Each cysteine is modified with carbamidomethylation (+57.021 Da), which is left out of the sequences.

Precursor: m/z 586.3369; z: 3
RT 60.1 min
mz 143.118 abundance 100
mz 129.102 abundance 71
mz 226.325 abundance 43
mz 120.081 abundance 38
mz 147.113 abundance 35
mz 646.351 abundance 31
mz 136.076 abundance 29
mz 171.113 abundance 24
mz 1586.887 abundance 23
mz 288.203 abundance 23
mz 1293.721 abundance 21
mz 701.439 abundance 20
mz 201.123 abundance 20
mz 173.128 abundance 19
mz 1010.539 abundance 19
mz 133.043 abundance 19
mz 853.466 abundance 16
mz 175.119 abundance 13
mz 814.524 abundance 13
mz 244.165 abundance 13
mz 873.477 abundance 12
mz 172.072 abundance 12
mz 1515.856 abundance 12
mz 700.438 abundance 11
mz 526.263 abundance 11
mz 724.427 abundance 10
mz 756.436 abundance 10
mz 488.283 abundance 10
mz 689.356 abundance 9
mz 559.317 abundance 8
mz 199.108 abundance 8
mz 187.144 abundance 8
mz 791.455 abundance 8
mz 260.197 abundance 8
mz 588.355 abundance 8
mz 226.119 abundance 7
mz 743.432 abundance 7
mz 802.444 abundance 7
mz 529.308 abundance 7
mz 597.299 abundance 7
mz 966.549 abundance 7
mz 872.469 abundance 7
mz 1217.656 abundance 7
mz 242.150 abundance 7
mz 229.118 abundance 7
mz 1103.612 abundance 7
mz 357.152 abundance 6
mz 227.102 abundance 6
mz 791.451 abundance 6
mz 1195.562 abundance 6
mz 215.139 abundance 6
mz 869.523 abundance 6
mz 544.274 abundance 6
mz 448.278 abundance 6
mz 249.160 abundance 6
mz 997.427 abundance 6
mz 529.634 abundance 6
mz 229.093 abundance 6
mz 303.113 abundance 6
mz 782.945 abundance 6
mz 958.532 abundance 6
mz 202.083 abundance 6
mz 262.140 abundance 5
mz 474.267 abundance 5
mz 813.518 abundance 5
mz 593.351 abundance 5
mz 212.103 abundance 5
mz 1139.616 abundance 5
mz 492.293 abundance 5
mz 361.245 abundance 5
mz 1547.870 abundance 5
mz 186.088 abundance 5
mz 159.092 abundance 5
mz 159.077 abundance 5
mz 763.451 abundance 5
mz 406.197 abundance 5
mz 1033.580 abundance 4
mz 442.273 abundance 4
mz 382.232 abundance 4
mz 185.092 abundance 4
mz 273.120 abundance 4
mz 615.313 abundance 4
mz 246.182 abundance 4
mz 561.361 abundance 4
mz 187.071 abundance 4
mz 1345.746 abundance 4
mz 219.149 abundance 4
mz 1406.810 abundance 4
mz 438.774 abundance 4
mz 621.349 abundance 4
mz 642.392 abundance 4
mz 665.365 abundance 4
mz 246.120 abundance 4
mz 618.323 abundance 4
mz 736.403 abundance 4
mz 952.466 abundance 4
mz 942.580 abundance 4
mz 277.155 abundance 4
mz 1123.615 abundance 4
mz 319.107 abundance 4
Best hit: GIAGLKNHLEYLSTLK (confidence 0.99)
Modifications: none | Chemical formula: C80H133N21O23 | Calculated mass: 1755.9883 Da | Precursor mass error: +0.3 ppm | Explained intensity: 37% | Cleavages seen: 13 of 15 | Protein: Amino acid transporter heavy chain SLC3A2 (Slc3a2, Q794F9) | Position in protein: 133-148 | Organism: Rattus norvegicus | Order not shown by the fragments: G1-I2, G4-L5
Peak identities: 129.10 y1-H2O; 136.08 Imm-Y; 143.12 a2; 147.11 y1; 171.11 b2; 242.15 b3; 260.20 y2; 361.25 y3; 406.20 int. LEY; 448.28 y4; 529.63 y14 3+; 561.36 y5; 724.43 y6; 791.45 b8; 853.47 y7; 966.55 y8; 1033.58 b10; 1103.61 y9; 1217.66 y10; 1345.75 y11; 1515.86 y13; 1586.89 y14
Looks chimeric with: QTISNACGTIGLIHAIANNKDK (4+, m/z 585.56): 262.14 y2; 544.27 b5; 615.31 b6; 618.32 y5; 689.36 y6; 802.44 y7; 873.48 y8; 1010.54 y9; 1123.62 y10; 1293.72 y12; 1406.81 y13

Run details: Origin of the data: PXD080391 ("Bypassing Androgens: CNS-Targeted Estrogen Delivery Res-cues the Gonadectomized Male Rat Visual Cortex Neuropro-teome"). The sample derives from Rattus norvegicus. Enzymatic digestion was performed using trypsin. Run on Orbitrap Exploris 480.